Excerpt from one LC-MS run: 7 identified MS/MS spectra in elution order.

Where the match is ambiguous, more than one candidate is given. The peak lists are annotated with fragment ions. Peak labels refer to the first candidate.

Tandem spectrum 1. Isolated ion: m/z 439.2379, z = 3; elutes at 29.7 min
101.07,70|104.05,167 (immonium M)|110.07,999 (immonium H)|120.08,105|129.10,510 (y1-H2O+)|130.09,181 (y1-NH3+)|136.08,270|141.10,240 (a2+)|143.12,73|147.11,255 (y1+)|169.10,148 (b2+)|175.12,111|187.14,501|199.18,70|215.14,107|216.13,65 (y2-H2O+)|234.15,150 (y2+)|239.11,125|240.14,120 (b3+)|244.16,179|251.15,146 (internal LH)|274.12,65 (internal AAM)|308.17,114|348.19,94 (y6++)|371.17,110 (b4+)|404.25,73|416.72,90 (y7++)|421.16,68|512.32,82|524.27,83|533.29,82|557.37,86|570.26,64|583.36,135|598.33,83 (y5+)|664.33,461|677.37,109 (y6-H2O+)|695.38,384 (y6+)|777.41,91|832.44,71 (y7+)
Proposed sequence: PAAMLHPNIHSK
Probability correct: 99%
Mods: none
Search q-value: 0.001

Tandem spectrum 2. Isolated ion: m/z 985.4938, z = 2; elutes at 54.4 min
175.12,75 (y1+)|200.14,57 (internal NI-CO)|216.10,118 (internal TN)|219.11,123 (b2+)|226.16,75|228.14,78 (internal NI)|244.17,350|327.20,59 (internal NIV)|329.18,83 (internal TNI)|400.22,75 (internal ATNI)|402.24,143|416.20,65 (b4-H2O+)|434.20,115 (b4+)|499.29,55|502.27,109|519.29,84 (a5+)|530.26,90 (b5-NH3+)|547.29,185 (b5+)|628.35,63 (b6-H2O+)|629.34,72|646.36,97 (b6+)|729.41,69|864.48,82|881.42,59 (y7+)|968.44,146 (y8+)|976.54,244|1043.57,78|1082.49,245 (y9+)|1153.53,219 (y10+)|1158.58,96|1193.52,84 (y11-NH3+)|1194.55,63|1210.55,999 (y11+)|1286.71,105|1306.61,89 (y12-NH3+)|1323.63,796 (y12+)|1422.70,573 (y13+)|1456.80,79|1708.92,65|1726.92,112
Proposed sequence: FATNIVLGANSNTFTNER via the M+1 peak
Probability correct: 99%
Mods: none
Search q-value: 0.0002

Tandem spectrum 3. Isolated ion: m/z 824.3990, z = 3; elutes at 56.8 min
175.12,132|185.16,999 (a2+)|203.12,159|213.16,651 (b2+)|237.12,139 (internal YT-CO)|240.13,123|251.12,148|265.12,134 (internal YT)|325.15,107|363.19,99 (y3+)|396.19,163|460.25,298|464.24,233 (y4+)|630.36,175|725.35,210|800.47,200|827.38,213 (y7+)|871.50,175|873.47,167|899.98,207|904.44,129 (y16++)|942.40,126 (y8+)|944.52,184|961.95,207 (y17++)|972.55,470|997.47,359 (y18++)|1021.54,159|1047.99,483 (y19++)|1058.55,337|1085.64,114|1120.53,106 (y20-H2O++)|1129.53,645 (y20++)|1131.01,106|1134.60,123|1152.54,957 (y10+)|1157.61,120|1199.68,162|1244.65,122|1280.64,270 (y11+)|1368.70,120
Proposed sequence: VLYTADNEGNIKPLDFTDTSEK via the M+1 peak
Probability correct: 90%
Mods: none
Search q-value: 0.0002

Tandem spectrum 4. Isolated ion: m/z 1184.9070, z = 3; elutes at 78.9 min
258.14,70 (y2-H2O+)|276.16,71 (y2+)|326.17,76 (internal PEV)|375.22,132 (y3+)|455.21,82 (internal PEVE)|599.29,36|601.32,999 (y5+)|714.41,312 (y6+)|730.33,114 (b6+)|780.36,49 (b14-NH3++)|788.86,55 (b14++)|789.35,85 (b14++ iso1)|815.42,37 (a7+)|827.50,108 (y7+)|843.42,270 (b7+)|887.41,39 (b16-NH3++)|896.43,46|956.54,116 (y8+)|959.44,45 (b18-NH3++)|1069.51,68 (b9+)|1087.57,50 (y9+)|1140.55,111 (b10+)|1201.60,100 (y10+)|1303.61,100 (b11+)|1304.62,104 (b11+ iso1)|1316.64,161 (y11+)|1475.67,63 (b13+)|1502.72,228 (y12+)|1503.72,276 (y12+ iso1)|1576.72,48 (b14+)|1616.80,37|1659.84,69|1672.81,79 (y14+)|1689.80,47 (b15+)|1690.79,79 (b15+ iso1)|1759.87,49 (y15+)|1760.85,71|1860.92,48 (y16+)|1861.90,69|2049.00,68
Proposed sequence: LMYANHLPEAYGDTLTSGIWDNMEILPEVEK via the M+3 peak
Probability correct: 99%
Mods: none
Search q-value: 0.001

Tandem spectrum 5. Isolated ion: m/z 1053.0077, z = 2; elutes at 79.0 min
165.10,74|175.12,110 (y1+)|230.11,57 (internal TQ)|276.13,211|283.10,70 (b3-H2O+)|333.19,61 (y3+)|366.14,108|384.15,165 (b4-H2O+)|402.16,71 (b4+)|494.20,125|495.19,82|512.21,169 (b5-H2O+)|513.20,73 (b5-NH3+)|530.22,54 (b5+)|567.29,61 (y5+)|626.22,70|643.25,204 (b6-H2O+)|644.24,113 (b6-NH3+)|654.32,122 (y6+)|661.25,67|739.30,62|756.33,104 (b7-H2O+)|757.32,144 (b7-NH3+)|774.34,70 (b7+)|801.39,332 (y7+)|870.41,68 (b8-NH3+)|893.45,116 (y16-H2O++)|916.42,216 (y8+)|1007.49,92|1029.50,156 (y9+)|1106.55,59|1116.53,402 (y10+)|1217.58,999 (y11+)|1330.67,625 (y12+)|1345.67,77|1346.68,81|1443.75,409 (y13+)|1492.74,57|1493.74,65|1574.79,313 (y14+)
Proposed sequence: EGNTQMLITSLDFSSFTGR via the M+1 peak
Probability correct: 99%
Mods: none
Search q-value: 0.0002

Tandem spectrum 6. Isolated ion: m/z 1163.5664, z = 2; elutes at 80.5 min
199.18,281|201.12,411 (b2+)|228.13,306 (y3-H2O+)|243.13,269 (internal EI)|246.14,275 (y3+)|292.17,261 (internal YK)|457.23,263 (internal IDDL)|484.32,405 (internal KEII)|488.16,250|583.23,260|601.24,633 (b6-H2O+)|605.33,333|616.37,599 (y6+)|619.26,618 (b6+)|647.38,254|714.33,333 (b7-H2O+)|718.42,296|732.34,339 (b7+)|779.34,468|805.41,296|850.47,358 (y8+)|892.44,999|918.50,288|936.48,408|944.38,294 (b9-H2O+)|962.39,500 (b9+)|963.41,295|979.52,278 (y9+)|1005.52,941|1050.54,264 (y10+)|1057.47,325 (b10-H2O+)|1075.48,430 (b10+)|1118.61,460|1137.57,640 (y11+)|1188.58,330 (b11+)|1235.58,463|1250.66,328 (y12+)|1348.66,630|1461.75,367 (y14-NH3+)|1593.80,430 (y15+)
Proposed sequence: LSDSSEIDDLLSAEAYKEIIGG via the M+1 peak
Probability correct: 99%
Mods: none
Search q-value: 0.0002

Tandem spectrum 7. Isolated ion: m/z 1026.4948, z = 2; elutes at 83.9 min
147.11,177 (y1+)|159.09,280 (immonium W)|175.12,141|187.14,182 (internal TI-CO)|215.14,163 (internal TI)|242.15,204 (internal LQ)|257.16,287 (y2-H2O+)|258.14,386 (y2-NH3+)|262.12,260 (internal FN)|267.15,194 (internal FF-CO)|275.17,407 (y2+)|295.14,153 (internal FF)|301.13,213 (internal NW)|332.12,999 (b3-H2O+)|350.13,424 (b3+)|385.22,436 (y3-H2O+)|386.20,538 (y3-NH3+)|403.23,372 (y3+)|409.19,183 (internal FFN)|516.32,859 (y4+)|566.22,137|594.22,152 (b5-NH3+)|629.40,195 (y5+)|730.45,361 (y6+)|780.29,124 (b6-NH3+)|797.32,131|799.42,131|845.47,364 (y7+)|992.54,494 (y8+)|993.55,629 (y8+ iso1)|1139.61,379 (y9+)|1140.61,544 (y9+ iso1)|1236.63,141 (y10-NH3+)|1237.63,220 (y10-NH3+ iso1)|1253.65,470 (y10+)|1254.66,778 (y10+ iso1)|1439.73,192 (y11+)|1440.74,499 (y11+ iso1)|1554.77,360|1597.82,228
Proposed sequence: DSFFNWNFFDTILQQK via the M+2 peak
Probability correct: 98%
Mods: none
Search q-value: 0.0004

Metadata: The analysed material came from Maribacter sp. MAR_2009_72. The sample: strain: MAR_2009_72 (DSM 29384); material: cells; medium: HaHa_100V with 0.3 g/L casamino acids; treatment: galactose; dose: 2 g/L; time: harvest at OD600 0.25. Cleaved with trypsin. For these measurements the instrument was Q Exactive HF and fragmentation was done by HCD.